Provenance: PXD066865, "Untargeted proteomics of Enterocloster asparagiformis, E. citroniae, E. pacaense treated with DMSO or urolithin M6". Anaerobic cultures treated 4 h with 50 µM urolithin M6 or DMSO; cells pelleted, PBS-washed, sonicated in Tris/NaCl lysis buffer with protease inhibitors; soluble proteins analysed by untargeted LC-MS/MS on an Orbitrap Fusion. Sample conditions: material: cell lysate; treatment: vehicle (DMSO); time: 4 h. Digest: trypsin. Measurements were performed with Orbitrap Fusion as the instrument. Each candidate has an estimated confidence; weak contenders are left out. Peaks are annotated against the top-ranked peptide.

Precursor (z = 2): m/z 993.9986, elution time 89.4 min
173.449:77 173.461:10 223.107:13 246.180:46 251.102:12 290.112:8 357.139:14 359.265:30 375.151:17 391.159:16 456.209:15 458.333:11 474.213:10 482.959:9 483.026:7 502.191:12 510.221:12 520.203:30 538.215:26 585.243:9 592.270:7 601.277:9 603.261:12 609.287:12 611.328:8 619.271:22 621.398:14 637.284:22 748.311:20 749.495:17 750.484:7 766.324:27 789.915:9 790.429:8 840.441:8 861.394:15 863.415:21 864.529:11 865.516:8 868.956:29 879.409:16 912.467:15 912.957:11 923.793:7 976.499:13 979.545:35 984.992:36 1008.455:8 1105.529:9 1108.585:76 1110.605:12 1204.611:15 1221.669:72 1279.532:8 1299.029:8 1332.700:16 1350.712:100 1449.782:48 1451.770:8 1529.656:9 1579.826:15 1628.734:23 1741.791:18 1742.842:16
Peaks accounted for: 246.180 y2+; 359.265 y3+; 458.333 y4+; 621.398 y5+; 749.495 y6+; 979.545 y8+; 1108.585 y9+; 1221.669 y10+; 1350.712 y11+; 1449.782 y12+; 789.915 y13++; 840.441 y14++; 868.956 y15++; 912.467 y16++; 251.102 b2+; 538.215 b5+; 637.284 b6+; 766.324 b7+; 879.409 b8+; 1008.455 b9+; 1529.656 b13+; 1628.734 b14+; 1332.700 y11-H2O+; 290.112 b3-H2O+; 391.159 b4-H2O+; 520.203 b5-H2O+; 619.271 b6-H2O+; 748.311 b7-H2O+; 861.394 b8-H2O+; 223.107 a2+; 510.221 a5+; 609.287 a6+; 984.992 prec-H2O++; 375.151 internal SGTE
Proposed peptides:
  YSGTEVEIEDDKYVIVK (confidence 0.99)
PTMs: none
Formula: C89H139N19O32
Calculated mass: 1985.9834 Da
Error: -0.4 ppm
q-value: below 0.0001
Measured neutral mass: 1985.983 Da
Order taken from the database: V16-K17